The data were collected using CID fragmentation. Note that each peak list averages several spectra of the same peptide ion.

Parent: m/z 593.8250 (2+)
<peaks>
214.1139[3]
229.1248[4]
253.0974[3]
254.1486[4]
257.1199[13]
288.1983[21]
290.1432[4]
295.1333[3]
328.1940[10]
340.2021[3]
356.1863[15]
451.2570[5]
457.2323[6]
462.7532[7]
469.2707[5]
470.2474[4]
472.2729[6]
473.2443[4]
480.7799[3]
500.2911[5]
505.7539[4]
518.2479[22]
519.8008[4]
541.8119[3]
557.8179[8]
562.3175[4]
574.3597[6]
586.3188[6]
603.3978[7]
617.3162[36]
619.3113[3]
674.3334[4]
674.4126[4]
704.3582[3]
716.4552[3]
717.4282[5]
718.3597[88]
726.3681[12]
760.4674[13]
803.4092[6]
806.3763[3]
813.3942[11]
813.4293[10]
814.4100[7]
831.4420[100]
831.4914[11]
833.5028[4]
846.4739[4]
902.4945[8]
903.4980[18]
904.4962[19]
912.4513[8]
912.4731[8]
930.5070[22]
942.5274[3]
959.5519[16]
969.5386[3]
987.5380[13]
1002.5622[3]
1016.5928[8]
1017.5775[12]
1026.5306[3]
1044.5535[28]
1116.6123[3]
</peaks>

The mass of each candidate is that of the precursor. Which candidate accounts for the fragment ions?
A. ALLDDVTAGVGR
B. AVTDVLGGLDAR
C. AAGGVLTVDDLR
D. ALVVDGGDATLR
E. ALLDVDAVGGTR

It's C: AAGGVLTVDDLR. Series b and y, matched ions: 0 for A, 0 for B, 11 for C, 1 for D and 0 for E.

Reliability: 99%
Fragment ions:
y7 831.4420
y6 718.3597
y5 617.3162
y10 1044.5535
y4 518.2479
y8 930.5070
y2 288.1983
b5 356.1863
b4 257.1199
y9 987.5380
a5 328.1940
y7-H2O 813.4293
y7-NH3 814.4100
b6-H2O 451.2570
b6 469.2707
a4 229.1248
y10-H2O 1026.5306
internal-GGV 214.1139